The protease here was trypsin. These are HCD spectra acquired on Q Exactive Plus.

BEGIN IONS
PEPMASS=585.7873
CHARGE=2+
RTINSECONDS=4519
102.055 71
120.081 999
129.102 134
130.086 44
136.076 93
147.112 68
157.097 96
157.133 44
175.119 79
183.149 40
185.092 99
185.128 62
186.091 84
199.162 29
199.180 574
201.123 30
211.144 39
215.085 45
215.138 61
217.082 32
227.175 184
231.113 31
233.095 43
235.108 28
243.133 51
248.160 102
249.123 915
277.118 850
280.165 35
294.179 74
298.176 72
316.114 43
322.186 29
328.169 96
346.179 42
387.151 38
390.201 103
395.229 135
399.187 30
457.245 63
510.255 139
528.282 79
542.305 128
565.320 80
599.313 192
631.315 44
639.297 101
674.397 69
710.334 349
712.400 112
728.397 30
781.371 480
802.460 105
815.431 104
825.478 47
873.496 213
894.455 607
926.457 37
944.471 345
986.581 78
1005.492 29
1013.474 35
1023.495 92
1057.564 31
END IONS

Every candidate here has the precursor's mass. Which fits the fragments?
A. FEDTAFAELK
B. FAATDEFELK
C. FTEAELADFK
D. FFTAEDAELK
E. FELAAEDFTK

The answer is E. Ion matches (b and y): 4 for A, 2 for B, 4 for C, 2 for D and 11 for E.

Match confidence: 99%
Assignments: [(147.11, "y1"), (248.16, "y2"), (395.23, "y3"), (510.26, "y4"), (639.30, "y5"), (710.33, "y6"), (781.37, "y7"), (894.46, "y8"), (1023.50, "y9"), (277.12, "b2"), (390.20, "b3"), (129.10, "y1-18"), (130.09, "y1-17"), (1005.49, "y9-18"), (249.12, "a2"), (157.13, "internal LA-28"), (185.13, "internal LA"), (215.14, "internal EL-28"), (243.13, "internal EL"), (316.11, "internal AED"), (387.15, "internal AAED"), (102.06, "Imm-E"), (120.08, "Imm-F")]
Another precursor seems to contribute: LIESSIAYFK, charge 2, m/z 585.82; its peaks: b2 227.18, y2 294.18, y3 457.25, y4 528.28, y6 728.40, y7 815.43, y8 944.47